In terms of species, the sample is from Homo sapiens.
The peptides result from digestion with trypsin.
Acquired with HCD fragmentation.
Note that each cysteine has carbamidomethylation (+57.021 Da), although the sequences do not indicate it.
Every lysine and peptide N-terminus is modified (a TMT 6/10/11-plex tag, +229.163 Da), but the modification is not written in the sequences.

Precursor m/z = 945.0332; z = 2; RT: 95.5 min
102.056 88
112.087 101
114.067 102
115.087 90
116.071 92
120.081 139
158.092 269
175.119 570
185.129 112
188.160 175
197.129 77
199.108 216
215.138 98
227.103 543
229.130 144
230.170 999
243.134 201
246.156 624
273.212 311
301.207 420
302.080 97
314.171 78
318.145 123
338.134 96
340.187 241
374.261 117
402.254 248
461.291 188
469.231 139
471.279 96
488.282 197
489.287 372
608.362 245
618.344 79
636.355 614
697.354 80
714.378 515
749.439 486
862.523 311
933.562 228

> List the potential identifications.
1. ATSFLLALEPELEAR (prob. 0.99)

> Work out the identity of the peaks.
175.119,y1 +R
246.156,y2 +A
488.282,y4 +LE
714.378,y6 +PE
301.207,b1 +A
402.254,b2 +T
489.287,b3 +S
636.355,b4 +F
749.439,b5 +L
862.523,b6 +L
933.562,b7 +A
158.092,y1-NH3
229.130,y2-NH3
697.354,y6-NH3
471.279,b3-H2O
618.344,b4-H2O
273.212,a1
374.261,a2
461.291,a3
608.362,a4
185.129,int LA
199.108,int EP-CO
215.138,int LE-CO
227.103,int EP
243.134,int LE
314.171,int ALE
340.187,int LEP
469.231,int LEPE
102.056,E immonium
112.087,R-NH3 immonium
120.081,F immonium
230.170,cleaved tag